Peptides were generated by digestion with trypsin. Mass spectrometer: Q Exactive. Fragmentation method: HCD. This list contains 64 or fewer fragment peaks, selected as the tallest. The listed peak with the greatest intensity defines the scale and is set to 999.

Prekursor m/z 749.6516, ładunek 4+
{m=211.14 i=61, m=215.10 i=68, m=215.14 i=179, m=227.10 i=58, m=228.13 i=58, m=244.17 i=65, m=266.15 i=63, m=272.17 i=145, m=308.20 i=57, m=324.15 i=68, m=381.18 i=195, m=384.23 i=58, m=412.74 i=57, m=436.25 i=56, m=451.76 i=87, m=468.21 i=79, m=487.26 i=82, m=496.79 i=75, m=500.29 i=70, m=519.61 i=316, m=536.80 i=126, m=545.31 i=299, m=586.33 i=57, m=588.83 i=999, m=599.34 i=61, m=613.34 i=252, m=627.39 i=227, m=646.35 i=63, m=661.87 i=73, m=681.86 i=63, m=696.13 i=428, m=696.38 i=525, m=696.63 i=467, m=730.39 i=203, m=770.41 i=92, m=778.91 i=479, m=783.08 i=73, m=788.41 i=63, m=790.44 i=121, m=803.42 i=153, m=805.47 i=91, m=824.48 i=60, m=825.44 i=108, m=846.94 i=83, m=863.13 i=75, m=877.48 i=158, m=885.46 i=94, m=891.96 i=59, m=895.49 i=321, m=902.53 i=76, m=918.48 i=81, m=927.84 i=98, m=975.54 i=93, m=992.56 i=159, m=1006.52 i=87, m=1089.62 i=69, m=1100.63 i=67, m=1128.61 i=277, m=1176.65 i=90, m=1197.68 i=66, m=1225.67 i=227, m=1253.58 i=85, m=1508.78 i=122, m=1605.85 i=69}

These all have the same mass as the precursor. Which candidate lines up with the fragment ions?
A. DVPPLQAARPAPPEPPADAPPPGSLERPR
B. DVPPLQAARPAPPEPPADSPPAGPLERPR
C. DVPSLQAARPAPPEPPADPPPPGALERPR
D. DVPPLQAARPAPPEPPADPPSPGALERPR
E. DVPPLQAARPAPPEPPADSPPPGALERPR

Selected: B, DVPPLQAARPAPPEPPADSPPAGPLERPR. Totals of matched b and y ions: 15 for A, 22 for B, 8 for C, 15 for D and 19 for E.

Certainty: near certain, 99%
Interpreted peaks: y2 = 272.17 | y6++ = 384.23 | y7 = 824.48 | y7++ = 412.74 | y9 = 992.56 | y9++ = 496.79 | y10 = 1089.62 | y10++ = 545.31 | y11 = 1176.65 | y11++ = 588.83 | y12++ = 646.35 | y13++ = 681.86 | y14++ = 730.39 | y14+++ = 487.26 | y15++ = 778.91 | y15+++ = 519.61 | y17++ = 891.96 | y24+++ = 825.44 | y25+++ = 863.13 | y26+++ = 895.49 | y27+++ = 927.84 | y27++++ = 696.13 | b2 = 215.10 | y9-NH3 = 975.54 | y10-NH3++ = 536.80 | y15-NH3++ = 770.41 | int PL = 211.14 | int PE = 227.10 | int PAP = 266.15 | int PPL = 308.20 | int PPE = 324.15 | int PPAD = 381.18 | int PPLQ = 436.25 | y27++++ 13C = 696.38 | y27++++ 13C2 = 696.63